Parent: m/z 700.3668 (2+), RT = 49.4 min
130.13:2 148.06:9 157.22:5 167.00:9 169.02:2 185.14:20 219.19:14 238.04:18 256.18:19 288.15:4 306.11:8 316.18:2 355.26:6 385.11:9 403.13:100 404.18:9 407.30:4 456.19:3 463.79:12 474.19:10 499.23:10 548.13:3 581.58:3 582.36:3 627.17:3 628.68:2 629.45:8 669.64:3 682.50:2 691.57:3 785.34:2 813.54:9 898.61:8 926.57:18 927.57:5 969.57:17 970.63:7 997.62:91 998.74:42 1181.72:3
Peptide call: VVRPETMLAPSAE
Conf.: very strong, 99%
Modified residues: none
Formula: C60H102N16O20S
Precursor mass error: +1.0 ppm
Share of listed intensity explained: 79%
Bond coverage: 8 of 12
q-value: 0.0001
Stretches of unproven order: V1-R3, P4-T6
Assignments: [(148.06, "y1"), (219.19, "y2"), (306.11, "y3"), (403.13, "y4"), (474.19, "y5"), (355.26, "b3"), (682.50, "b6"), (813.54, "b7"), (407.30, "b7(2+)"), (926.57, "b8"), (463.79, "b8(2+)"), (997.62, "b9"), (499.23, "b9(2+)"), (1181.72, "b11"), (130.13, "y1-H2O"), (288.15, "y3-H2O"), (385.11, "y4-H2O"), (456.19, "y5-H2O"), (898.61, "a8"), (969.57, "a9"), (691.57, "precursor-H2O(2+)"), (404.18, "y4 iso1"), (927.57, "b8 iso1"), (998.74, "b9 iso1")]

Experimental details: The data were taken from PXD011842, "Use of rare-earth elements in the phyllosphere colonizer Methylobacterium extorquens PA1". Organism: Methylorubrum extorquens PA1. Proteins were cut into peptides with trypsin. Instrument: Orbitrap Fusion (fragmentation by HCD). Fragment tolerance: 0.5 m/z.